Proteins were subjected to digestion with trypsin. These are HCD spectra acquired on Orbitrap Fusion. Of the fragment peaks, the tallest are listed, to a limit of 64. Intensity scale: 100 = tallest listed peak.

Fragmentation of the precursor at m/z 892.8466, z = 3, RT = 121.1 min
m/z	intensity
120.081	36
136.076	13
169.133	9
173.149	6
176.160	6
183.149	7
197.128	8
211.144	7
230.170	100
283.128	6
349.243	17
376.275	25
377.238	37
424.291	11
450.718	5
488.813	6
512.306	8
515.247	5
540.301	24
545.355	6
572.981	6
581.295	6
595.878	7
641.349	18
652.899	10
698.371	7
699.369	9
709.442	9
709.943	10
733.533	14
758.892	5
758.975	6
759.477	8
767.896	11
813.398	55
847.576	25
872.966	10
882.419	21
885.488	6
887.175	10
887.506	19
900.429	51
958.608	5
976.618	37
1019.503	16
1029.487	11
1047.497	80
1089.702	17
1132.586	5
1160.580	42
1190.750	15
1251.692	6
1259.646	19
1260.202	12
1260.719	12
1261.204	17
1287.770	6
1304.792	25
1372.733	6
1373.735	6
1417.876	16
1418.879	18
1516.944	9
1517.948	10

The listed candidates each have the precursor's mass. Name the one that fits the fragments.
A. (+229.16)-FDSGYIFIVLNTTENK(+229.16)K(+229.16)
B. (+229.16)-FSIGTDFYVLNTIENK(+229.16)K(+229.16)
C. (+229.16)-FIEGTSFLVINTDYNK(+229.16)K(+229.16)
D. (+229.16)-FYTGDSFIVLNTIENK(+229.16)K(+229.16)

Candidate D. Matches (b and y ions) = 7 for A, 20 for B, 5 for C and 26 for D.

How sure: near certain
Fragment assignments: 120.081 is immonium F, 136.076 is immonium Y, 230.170 is whole tag, 349.243 is a1, 376.275 is y1, 377.238 is b1, 424.291 is y3^2, 488.813 is y4^2, 512.306 is a2, 540.301 is b2, 545.355 is y5^2, 595.878 is y6^2, 641.349 is b3, 652.899 is y7^2, 698.371 is b4, 709.442 is y8^2, 709.943 is y8^2 13C, 733.533 is y2, 758.975 is y9^2, 759.477 is y9^2 13C, 813.398 is b5, 847.576 is y3, 882.419 is b6-18, 887.175 is p-17^3, 887.506 is p-17^3 13C, 900.429 is b6, 958.608 is y4-18, 976.618 is y4, 1019.503 is a7, 1029.487 is b7-18, 1047.497 is b7, 1089.702 is y5, 1132.586 is a8, 1160.580 is b8, 1190.750 is y6, 1259.646 is b9, 1287.770 is y7-17, 1304.792 is y7, 1372.733 is b10, 1373.735 is b10 13C, 1417.876 is y8, 1418.879 is y8 13C, 1516.944 is y9, 1517.948 is y9 13C